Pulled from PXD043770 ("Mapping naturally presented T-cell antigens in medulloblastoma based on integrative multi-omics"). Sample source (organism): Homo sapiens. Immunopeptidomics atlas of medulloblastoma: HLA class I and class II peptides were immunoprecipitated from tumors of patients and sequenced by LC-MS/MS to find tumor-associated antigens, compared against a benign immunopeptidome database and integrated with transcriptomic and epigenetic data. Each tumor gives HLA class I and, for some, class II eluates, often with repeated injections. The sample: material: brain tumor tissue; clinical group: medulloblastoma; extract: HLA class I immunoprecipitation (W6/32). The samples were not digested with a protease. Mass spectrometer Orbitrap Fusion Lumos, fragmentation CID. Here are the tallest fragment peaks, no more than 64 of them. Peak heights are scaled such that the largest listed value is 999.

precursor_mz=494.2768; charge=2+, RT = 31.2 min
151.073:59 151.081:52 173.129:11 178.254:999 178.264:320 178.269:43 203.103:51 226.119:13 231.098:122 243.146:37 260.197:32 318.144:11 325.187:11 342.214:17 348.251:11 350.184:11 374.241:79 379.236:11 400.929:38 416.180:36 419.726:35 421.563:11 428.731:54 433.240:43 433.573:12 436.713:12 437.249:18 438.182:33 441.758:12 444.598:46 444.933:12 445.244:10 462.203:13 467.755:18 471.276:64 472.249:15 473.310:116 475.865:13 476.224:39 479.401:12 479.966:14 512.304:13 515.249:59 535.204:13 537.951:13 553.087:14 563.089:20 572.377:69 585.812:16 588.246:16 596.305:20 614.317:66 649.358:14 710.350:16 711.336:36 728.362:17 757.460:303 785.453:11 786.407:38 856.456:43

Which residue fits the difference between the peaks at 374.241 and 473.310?
A difference of 99.069 is observed; it matches valine (V), residue mass 99.068.

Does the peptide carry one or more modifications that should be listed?
Negative.

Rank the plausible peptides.
TEGQVVNKL
Probability: 99%

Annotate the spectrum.
260.197: y2+, 374.241: y3+, 473.310: y4+, 572.377: y5+, 757.460: y7+, 379.236: y7++, 231.098: b2+, 416.180: b4+, 515.249: b5+, 614.317: b6+, 728.362: b7+, 856.456: b8+, 428.731: b8++, 596.305: b6-H2O+, 710.350: b7-H2O+, 711.336: b7-NH3+, 419.726: b8-H2O++, 203.103: a2+, 342.214: int. VNK

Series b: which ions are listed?
b2, b4, b5, b6, b7 and b8.

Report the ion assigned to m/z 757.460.
mz=757.460; ion=y7+; description=the last 7 residues (GQVVNKL), charge 1+